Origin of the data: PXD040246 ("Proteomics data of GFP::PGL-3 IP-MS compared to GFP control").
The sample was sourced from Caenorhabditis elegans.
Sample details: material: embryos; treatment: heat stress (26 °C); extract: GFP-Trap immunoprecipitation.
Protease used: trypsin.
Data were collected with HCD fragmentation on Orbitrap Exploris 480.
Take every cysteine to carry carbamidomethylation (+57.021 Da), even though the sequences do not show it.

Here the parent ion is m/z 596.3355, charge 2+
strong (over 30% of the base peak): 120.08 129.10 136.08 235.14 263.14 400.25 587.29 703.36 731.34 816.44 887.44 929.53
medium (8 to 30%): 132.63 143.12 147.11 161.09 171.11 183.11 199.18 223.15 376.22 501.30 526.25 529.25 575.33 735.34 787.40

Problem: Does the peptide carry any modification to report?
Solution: Negative.

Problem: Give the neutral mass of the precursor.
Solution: 1190.656 Da, the result of (m/z minus 1.00728) times 2.

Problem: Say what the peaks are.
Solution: {"147.11": "y1 +K", "400.25": "y4 +PVG", "501.30": "y5 +T", "703.36": "y7 +SD", "816.44": "y8 +L", "929.53": "y9 +I", "263.14": "b2 +YV", "376.22": "b3 +I", "129.10": "y1-H2O", "235.14": "a2", "136.08": "imm. Y"}

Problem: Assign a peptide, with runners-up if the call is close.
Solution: YVILSDTPVGK
Confidence: confident, 99%

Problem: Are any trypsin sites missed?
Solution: Missed sites: 0.